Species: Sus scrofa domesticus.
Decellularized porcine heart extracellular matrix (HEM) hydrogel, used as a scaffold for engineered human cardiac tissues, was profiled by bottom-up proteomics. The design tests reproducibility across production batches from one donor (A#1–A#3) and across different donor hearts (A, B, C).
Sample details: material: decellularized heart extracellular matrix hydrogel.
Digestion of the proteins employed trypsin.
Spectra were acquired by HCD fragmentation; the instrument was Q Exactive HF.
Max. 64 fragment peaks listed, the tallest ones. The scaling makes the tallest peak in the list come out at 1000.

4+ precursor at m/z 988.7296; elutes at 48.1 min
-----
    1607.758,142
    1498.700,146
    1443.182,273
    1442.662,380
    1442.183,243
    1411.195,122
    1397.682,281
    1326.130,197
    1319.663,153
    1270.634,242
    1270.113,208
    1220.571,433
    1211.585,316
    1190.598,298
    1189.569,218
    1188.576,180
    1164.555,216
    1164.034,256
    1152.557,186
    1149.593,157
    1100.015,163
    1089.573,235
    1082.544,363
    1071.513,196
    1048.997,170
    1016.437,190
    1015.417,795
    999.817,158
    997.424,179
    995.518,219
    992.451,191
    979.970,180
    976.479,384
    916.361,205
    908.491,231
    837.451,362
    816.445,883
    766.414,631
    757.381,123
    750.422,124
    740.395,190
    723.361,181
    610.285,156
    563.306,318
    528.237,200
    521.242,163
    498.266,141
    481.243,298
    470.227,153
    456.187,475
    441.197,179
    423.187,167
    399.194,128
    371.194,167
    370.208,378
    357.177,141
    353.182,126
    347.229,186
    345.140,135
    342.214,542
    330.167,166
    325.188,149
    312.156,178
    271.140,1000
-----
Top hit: VGNVQELSELSEQVLETLHDAM[+15.9949]H[+57.0215]ETLC[+57.0215]PGVTDISK
Posterior probability: 60%
Close rivals: VGNVQELSELSEQVLETLH[+57.0215]DAM[+15.9949]HETLC[+57.0215]PGVTDISK 20%; VGNVQELSELSEQVLETLH[+15.9949]DAMH[+57.0215]ETLC[+57.0215]PGVTDISK 5%
Precursor neutral mass: 3950.889 Da
Assigned peaks (first sequence):
-----
    1607.758,142 ?
    1498.700,146 y26++
    1443.182,273 ?
    1442.662,380 ?
    1442.183,243 y25++
    1411.195,122 ?
    1397.682,281 ?
    1326.130,197 ?
    1319.663,153 y12
    1270.634,242 ?
    1270.113,208 y22++
    1220.571,433 y21++
    1211.585,316 b22-NH3++
    1190.598,298 y11
    1189.569,218 ?
    1188.576,180 y21-CH4SO++
    1164.555,216 ?
    1164.034,256 y20++
    1152.557,186 ?
    1149.593,157 ?
    1100.015,163 ?
    1089.573,235 y10
    1082.544,363 ?
    1071.513,196 y28+++
    1048.997,170 y18++
    1016.437,190 ?
    1015.417,795 ?
    999.817,158 ?
    997.424,179 ?
    995.518,219 ?
    992.451,191 y17++
    979.970,180 ?
    976.479,384 y9
    916.361,205 ?
    908.491,231 ?
    837.451,362 ?
    816.445,883 y8
    766.414,631 ?
    757.381,123 y13++
    750.422,124 ?
    740.395,190 b7
    723.361,181 b7-NH3
    610.285,156 b6-NH3
    563.306,318 y5
    528.237,200 ?
    521.242,163 ?
    498.266,141 b5
    481.243,298 b5-NH3
    470.227,153 int PGVTD
    456.187,475 ?
    441.197,179 ?
    423.187,167 ?
    399.194,128 ?
    371.194,167 int QEL
    370.208,378 b4
    357.177,141 int VQE
    353.182,126 b4-NH3
    347.229,186 y3
    345.140,135 int SEQ
    342.214,542 a4
    330.167,166 int ELS
    325.188,149 ?
    312.156,178 int ELS-H2O
    271.140,1000 b3
-----